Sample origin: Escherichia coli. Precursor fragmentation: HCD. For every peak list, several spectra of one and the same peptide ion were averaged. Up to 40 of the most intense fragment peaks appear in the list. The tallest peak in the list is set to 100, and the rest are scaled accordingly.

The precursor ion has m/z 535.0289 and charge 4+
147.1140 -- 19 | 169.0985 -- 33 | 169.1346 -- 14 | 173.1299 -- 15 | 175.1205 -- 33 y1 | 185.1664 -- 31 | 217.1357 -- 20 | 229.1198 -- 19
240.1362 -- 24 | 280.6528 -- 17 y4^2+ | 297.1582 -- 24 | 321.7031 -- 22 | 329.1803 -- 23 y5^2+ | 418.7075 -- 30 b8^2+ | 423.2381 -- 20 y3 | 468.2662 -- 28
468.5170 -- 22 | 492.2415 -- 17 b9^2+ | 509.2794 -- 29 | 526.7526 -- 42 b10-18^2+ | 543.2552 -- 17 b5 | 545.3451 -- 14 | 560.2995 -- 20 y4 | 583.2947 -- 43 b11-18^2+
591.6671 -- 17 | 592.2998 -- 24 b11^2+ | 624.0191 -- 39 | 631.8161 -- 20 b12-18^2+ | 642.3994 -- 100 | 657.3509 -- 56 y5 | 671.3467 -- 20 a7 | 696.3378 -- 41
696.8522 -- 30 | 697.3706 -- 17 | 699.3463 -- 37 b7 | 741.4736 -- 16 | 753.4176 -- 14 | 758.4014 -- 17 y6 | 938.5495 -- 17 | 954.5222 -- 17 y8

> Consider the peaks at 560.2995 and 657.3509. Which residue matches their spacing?
Spacing 97.0514 -> proline (P), residue mass 97.0528.

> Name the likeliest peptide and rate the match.
RAEADGVHFSIPVTPHTFR
Assignment confidence: 99%
Other contenders: none

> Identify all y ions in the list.
y1, y3, y4, y5, y6 and y8.

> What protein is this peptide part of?
Probable site-specific recombinase (intM, P56979), residues 162 to 180.